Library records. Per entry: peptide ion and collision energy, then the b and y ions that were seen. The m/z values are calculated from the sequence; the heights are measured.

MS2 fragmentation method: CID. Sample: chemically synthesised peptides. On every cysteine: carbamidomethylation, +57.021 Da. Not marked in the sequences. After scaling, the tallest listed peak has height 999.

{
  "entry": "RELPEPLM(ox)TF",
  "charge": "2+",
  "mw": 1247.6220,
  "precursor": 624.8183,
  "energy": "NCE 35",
  "data": [[267.134, 190, "y2"], [286.151, 57, "b2"], [313.169, 54, "b5(2+)"], [399.235, 293, "b3"], [414.169, 131, "y3"], [418.237, 5, "b7(2+)"], [491.755, 277, "b8(2+)"], [496.288, 103, "b4"], [542.279, 999, "b9(2+)"], [624.306, 6, "y5"], [625.330, 5, "b5"], [722.383, 12, "b6"], [753.349, 27, "y6"], [835.467, 160, "b7"], [850.401, 201, "y7"], [963.486, 14, "y8"], [982.503, 352, "b8"], [1083.550, 179, "b9"]]
}

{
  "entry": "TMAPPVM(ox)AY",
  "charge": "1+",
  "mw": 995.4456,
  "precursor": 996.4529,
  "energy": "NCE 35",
  "data": [[400.154, 5, "y3"], [401.185, 1, "b4"], [498.238, 2, "b5"], [499.222, 1, "y4"], [596.275, 27, "y5"], [597.307, 33, "b6"], [693.328, 999, "y6"], [744.342, 117, "b7"], [764.365, 223, "y7"], [815.379, 123, "b8"], [895.405, 1, "y8"]]
}

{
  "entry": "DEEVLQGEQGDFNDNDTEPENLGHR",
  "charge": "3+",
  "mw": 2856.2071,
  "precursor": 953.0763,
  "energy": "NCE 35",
  "data": [[312.178, 17, "y2"], [363.188, 2, "y6(2+)"], [369.199, 27, "y3"], [374.119, 152, "b3"], [411.714, 100, "y7(2+)"], [473.188, 162, "b4"], [476.236, 16, "y8(2+)"], [482.283, 34, "y4"], [526.760, 37, "y9(2+)"], [584.273, 39, "y10(2+)"], [586.272, 141, "b5"], [596.326, 60, "y5"], [641.295, 113, "y11(2+)"], [698.808, 40, "y12(2+)"], [714.330, 182, "b6"], [725.369, 40, "y6"], [755.829, 152, "y13(2+)"], [771.352, 74, "b7"], [822.422, 243, "y7"], [829.364, 155, "y14(2+)"], [900.395, 162, "b8"], [915.388, 394, "y16(2+)"], [979.417, 145, "y17(2+)"], [1028.453, 80, "b9"], [1043.938, 126, "y18(2+)"], [1052.512, 49, "y9"], [1072.449, 889, "y19(2+)"], [1085.475, 43, "b10"], [1136.479, 473, "y20(2+)"], [1167.539, 19, "y10"], [1193.021, 999, "y21(2+)"], [1200.501, 53, "b11"], [1242.555, 335, "y22(2+)"], [1281.582, 45, "y11"], [1307.076, 97, "y23(2+)"], [1342.055, 3, "b24(2+)"], [1347.570, 51, "b12"], [1461.613, 37, "b13"], [1510.652, 9, "y13"], [1576.640, 25, "b14"], [1690.683, 5, "b15"], [1805.710, 3, "b16"], [1906.757, 5, "b17"]]
}

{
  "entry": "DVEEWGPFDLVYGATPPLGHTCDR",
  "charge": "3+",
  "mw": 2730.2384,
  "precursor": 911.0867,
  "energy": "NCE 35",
  "data": [[276.116, 1, "y4(2+)"], [290.146, 1, "y2"], [344.145, 16, "b3"], [373.156, 6, "y6(2+)"], [450.177, 2, "y3"], [473.188, 71, "b4"], [478.224, 12, "y8(2+)"], [526.751, 73, "y9(2+)"], [551.224, 8, "y4"], [577.275, 49, "y10(2+)"], [612.793, 5, "y11(2+)"], [641.304, 53, "y12(2+)"], [659.267, 93, "b5"], [688.283, 19, "y5"], [716.289, 61, "b6"], [722.836, 41, "y13(2+)"], [745.305, 13, "y6"], [772.370, 36, "y14(2+)"], [813.341, 13, "b7"], [828.912, 36, "y15(2+)"], [858.389, 24, "y7"], [886.425, 33, "y16(2+)"], [955.441, 13, "y8"], [959.959, 7, "y17(2+)"], [960.410, 15, "b8"], [1008.486, 315, "y18(2+)"], [1036.997, 999, "y19(2+)"], [1052.494, 41, "y9"], [1075.437, 7, "b9"], [1130.036, 531, "y20(2+)"], [1141.542, 5, "b21(2+)"], [1153.542, 9, "y10"], [1188.521, 10, "b10"], [1194.557, 191, "y21(2+)"], [1221.557, 3, "b22(2+)"], [1224.579, 7, "y11"], [1259.079, 98, "y22(2+)"], [1279.071, 7, "b23(2+)"], [1281.600, 10, "y12"], [1287.589, 15, "b11"], [1308.613, 5, "y23(2+)"], [1444.664, 5, "y13"], [1450.652, 9, "b12"], [1507.674, 3, "b13"], [1543.732, 1, "y14"], [1578.711, 13, "b14"], [1656.816, 1, "y15"], [1679.759, 9, "b15"], [1771.843, 1, "y16"]]
}

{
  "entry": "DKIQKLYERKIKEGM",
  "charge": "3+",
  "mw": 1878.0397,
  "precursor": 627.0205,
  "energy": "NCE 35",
  "data": [[179.110, 3, "b3(2+)"], [207.080, 106, "y2"], [243.140, 27, "b4(2+)"], [244.129, 400, "b2"], [289.154, 2, "y5(2+)"], [307.187, 8, "b5(2+)"], [336.122, 91, "y3"], [353.202, 80, "y6(2+)"], [357.213, 589, "b3"], [431.252, 416, "y7(2+)"], [445.261, 23, "b7(2+)"], [464.217, 495, "y4"], [485.272, 124, "b4"], [509.782, 146, "b8(2+)"], [587.833, 429, "b9(2+)"], [613.367, 192, "b5"], [633.847, 386, "y10(2+)"], [651.880, 400, "b10(2+)"], [705.396, 244, "y6"], [708.422, 677, "b11(2+)"], [726.451, 154, "b6"], [772.470, 999, "b12(2+)"], [836.991, 596, "b13(2+)"], [861.497, 182, "y7"], [882.514, 5, "y14(2+)"], [889.514, 69, "b7"], [990.540, 88, "y8"], [1018.557, 130, "b8"], [1153.603, 136, "y9"], [1174.658, 52, "b9"], [1266.688, 95, "y10"], [1302.753, 16, "b10"], [1394.782, 25, "y11"], [1415.837, 11, "b11"]]
}

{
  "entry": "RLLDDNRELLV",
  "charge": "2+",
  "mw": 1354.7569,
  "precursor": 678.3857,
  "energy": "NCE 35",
  "data": [[231.170, 15, "y2"], [270.192, 16, "b2"], [307.169, 2, "b5(2+)"], [315.203, 1, "y5(2+)"], [344.254, 2, "y3"], [364.190, 1, "b6(2+)"], [372.224, 9, "y6(2+)"], [383.277, 57, "b3"], [429.738, 1, "y7(2+)"], [442.241, 80, "b7(2+)"], [473.297, 5, "y4"], [487.251, 4, "y8(2+)"], [498.303, 746, "b4"], [506.762, 163, "b8(2+)"], [563.304, 185, "b9(2+)"], [600.335, 4, "y10(2+)"], [613.330, 988, "b5"], [619.846, 381, "b10(2+)"], [727.373, 59, "b6"], [743.441, 999, "y6"], [858.468, 519, "y7"], [883.474, 5, "b7"], [973.495, 47, "y8"], [1012.517, 1, "b8"], [1086.579, 35, "y9"], [1125.601, 2, "b9"], [1199.663, 54, "y10"], [1238.685, 1, "b10"]]
}

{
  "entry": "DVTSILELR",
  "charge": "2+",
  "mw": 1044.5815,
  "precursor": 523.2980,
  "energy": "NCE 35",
  "data": [[175.119, 34, "y1"], [215.103, 225, "b2"], [288.203, 187, "y2"], [316.150, 124, "b3"], [322.211, 4, "y5(2+)"], [403.182, 55, "b4"], [416.250, 274, "y7(2+)"], [417.246, 424, "y3"], [465.785, 11, "y8(2+)"], [516.266, 12, "b5"], [530.330, 999, "y4"], [629.350, 251, "b6"], [643.414, 207, "y5"], [730.446, 315, "y6"], [758.393, 97, "b7"], [831.493, 891, "y7"], [871.477, 66, "b8"]]
}

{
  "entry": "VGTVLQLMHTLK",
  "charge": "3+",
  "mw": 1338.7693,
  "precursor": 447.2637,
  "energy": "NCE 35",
  "data": [[147.113, 9, "y1"], [157.097, 43, "b2"], [249.655, 8, "y4(2+)"], [258.145, 16, "b3"], [260.197, 5, "y2"], [315.176, 17, "y5(2+)"], [357.213, 13, "b4"], [361.245, 39, "y3"], [371.718, 31, "y6(2+)"], [435.747, 166, "y7(2+)"], [470.297, 7, "b5"], [490.273, 1, "b9(2+)"], [492.289, 251, "y8(2+)"], [498.303, 35, "y4"], [541.823, 161, "y9(2+)"], [592.347, 431, "y10(2+)"], [597.339, 16, "b11(2+)"], [598.356, 14, "b6"], [620.858, 999, "y11(2+)"], [629.344, 32, "y5"], [711.440, 7, "b7"], [742.428, 31, "y6"], [870.487, 4, "y7"], [983.571, 1, "y8"], [1082.639, 1, "y9"]]
}

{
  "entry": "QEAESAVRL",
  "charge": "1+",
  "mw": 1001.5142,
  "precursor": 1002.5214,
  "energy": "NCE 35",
  "data": [[288.203, 6, "y2"], [329.146, 10, "b3"], [387.271, 24, "y3"], [458.188, 59, "b4"], [458.309, 59, "y4"], [545.220, 603, "b5"], [545.341, 603, "y5"], [616.257, 20, "b6"], [674.383, 25, "y6"], [715.326, 24, "b7"], [745.420, 999, "y7"], [871.427, 503, "b8"], [874.463, 54, "y8"]]
}

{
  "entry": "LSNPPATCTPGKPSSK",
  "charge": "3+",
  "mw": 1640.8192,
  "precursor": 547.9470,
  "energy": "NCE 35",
  "data": [[201.123, 49, "b2"], [234.145, 1, "y2"], [315.166, 68, "b3"], [321.177, 1, "y3"], [350.703, 8, "y7(2+)"], [401.227, 2, "y8(2+)"], [412.219, 26, "b4"], [418.230, 8, "y4"], [481.242, 694, "y9(2+)"], [531.766, 9, "y10(2+)"], [567.285, 10, "y11(2+)"], [580.309, 2, "b6"], [615.811, 171, "y12(2+)"], [661.332, 1, "b13(2+)"], [664.337, 999, "y13(2+)"], [681.357, 2, "b7"], [700.399, 14, "y7"], [704.848, 2, "b14(2+)"], [721.359, 586, "y14(2+)"], [748.364, 3, "b15(2+)"], [764.875, 151, "y15(2+)"], [801.446, 2, "y8"], [841.387, 1, "b8"], [942.435, 2, "b9"], [1062.525, 1, "y10"], [1230.615, 1, "y12"]]
}

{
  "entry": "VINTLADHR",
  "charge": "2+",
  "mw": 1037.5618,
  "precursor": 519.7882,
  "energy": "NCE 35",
  "data": [[175.119, 53, "y1"], [213.160, 193, "b2"], [306.167, 18, "y5(2+)"], [312.178, 646, "y2"], [327.203, 120, "b3"], [356.690, 36, "y6(2+)"], [413.712, 930, "y7(2+)"], [427.205, 214, "y3"], [428.250, 245, "b4"], [432.732, 8, "b8(2+)"], [470.254, 348, "y8(2+)"], [498.242, 924, "y4"], [541.334, 111, "b5"], [611.326, 389, "y5"], [612.372, 102, "b6"], [712.374, 374, "y6"], [727.398, 109, "b7"], [826.417, 999, "y7"], [864.457, 83, "b8"], [939.501, 15, "y8"]]
}

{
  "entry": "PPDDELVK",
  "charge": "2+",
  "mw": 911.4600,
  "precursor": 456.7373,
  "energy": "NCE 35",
  "data": [[147.113, 124, "y1"], [195.113, 21, "b2"], [246.181, 62, "y2"], [302.171, 1, "y5(2+)"], [310.140, 54, "b3"], [359.265, 117, "y3"], [408.211, 709, "y7(2+)"], [425.167, 276, "b4"], [488.308, 173, "y4"], [554.209, 139, "b5"], [603.335, 60, "y5"], [667.293, 223, "b6"], [718.362, 125, "y6"], [766.362, 546, "b7"], [815.415, 999, "y7"]]
}

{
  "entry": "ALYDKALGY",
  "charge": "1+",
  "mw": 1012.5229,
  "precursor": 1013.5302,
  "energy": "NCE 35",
  "data": [[348.192, 16, "b3"], [352.187, 2, "y3"], [423.224, 2, "y4"], [463.219, 76, "b4"], [551.319, 82, "y5"], [591.314, 249, "b5"], [662.351, 445, "b6"], [666.346, 69, "y6"], [775.435, 999, "b7"], [829.409, 76, "y7"], [832.456, 453, "b8"], [942.493, 4, "y8"]]
}